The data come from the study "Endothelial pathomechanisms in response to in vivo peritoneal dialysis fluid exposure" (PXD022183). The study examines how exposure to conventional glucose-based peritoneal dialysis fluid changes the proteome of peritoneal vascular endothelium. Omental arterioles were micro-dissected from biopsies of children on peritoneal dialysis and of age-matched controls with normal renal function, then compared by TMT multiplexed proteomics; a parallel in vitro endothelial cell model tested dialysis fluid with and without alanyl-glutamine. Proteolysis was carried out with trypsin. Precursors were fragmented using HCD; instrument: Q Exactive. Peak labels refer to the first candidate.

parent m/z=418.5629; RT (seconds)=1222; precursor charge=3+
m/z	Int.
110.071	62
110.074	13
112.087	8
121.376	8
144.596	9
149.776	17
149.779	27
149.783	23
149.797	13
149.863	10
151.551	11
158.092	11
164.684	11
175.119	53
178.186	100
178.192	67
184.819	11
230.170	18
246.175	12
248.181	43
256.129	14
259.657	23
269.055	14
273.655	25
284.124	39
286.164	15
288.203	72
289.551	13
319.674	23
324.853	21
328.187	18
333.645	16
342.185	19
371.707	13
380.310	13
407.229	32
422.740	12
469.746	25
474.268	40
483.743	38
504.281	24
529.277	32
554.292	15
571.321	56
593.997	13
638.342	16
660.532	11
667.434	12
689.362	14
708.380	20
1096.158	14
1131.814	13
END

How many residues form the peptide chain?
A total of 8 residues.

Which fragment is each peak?
175.12: y1 +R; 288.20: y2 +L; 474.27: y4 +GE; 571.32: y5 +P; 286.16: y5++; 708.38: y6 +H; 273.66: b2++ +[TMT6plex]-C[Carbamidomethyl]R; 342.19: b3++ +H; 483.74: b6++ +PGE; 158.09: y1-NH3; 554.29: y5-NH3; 529.28: b2-NH3; 284.12: internal PGE; 110.07: imm(H); 112.09: imm(R-NH3); 230.17: whole tag

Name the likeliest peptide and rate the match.
[TMT6plex]-C[Carbamidomethyl]RHPGELR
Chance of being right: 0.98

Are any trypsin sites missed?
1, namely after R2.

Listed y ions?
y1, y2, y4, y5 and y6.

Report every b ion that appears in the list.
b2, b3 and b6.

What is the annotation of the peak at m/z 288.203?
At m/z 288.203 the ion is y2, which denotes the last 2 residues (LR), charge 1+.